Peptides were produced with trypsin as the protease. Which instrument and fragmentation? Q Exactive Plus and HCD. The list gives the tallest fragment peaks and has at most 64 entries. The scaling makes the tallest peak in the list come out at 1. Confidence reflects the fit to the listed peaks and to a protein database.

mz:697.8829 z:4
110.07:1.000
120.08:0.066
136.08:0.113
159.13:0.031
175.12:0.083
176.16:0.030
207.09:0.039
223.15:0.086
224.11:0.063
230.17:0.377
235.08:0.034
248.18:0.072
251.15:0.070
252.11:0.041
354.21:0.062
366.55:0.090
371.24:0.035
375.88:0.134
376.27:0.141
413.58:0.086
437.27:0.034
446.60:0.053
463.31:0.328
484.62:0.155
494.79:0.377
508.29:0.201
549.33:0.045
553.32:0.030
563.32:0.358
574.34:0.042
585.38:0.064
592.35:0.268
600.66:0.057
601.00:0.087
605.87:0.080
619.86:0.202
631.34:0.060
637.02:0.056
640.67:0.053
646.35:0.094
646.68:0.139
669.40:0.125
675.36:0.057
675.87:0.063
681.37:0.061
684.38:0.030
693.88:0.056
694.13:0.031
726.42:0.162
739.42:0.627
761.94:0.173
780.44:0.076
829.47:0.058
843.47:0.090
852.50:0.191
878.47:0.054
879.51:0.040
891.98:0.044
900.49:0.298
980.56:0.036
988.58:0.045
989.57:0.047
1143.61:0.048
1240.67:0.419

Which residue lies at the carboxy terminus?
Lysine (K).

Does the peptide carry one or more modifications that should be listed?
Yes, list a TMT 6/10/11-plex tag on the N-terminus, a TMT 6/10/11-plex tag on K4 and a TMT 6/10/11-plex tag on K18.

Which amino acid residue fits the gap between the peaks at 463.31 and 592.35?
The two peaks differ by 129.04; this matches glutamate (E), residue mass 129.04.

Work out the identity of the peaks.
| m/z | ion |
|---|---|
| 110.07 | imm(H) |
| 120.08 | imm(F) |
| 136.08 | imm(Y) |
| 223.15 | y2-H2O++ |
| 224.11 | internal-NH-CO |
| 230.17 | tag ion |
| 251.15 | internal-HL |
| 252.11 | internal-NH |
| 375.88 | b6+++ |
| 376.27 | y1+ |
| 413.58 | b7+++ |
| 446.60 | b8+++ |
| 463.31 | y2+ |
| 484.62 | b9+++ |
| 494.79 | b5++ |
| 508.29 | b10+++ |
| 563.32 | b6++ |
| 574.34 | y3-H2O+ |
| 592.35 | y3+ |
| 600.66 | b12+++ |
| 601.00 | b12+++ isotope |
| 619.86 | b7++ |
| 646.35 | b13+++ |
| 646.68 | b13+++ isotope |
| 669.40 | b8++ |
| 726.42 | b9++ |
| 739.42 | y4+ |
| 761.94 | b10++ |
| 843.47 | b11++ |
| 852.50 | y5+ |
| 891.98 | b12-NH3++ |
| 900.49 | b12++ |
| 988.58 | b5+ |

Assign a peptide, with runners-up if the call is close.
[TMT6plex]-TANK[TMT6plex]DHLVNAYNHLFESK[TMT6plex]
Confidence in the match: very high, 99%